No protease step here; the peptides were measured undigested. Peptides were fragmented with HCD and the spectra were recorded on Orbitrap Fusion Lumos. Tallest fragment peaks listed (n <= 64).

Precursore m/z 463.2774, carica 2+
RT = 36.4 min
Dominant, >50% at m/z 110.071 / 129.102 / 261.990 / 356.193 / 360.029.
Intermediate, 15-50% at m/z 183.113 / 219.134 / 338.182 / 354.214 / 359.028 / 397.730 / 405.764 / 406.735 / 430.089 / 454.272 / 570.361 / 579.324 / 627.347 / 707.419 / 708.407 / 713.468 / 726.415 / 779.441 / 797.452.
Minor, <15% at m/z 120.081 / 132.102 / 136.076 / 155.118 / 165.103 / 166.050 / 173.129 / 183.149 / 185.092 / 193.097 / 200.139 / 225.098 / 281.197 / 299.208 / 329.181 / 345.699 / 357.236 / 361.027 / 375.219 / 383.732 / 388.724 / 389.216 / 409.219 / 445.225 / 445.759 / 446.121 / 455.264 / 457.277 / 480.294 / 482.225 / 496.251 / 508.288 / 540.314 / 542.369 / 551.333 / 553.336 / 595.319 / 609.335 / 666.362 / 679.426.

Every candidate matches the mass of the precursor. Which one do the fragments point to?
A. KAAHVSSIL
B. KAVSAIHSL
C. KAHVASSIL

KAVSAIHSL, labeled B.

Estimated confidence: very high, 99%
Matched peaks:
110.071	H immonium
132.102	y1
183.113	b2-NH3
200.139	b2
219.134	y2
225.098	int HS
281.197	b3-H2O
299.208	b3
329.181	int AVSA
338.182	y3-H2O
345.699	b7-NH3++
354.214	b7++
356.193	y3
388.724	b8-H2O++
389.216	b8-NH3++
397.730	b8++
409.219	int SAIH
454.272	parent-H2O++
457.277	b5
540.314	y5
542.369	a6
553.336	b6-NH3
570.361	b6
609.335	y6-H2O
627.347	y6
679.426	a7
707.419	b7
708.407	y7-H2O
726.415	y7
779.441	y8-H2O
797.452	y8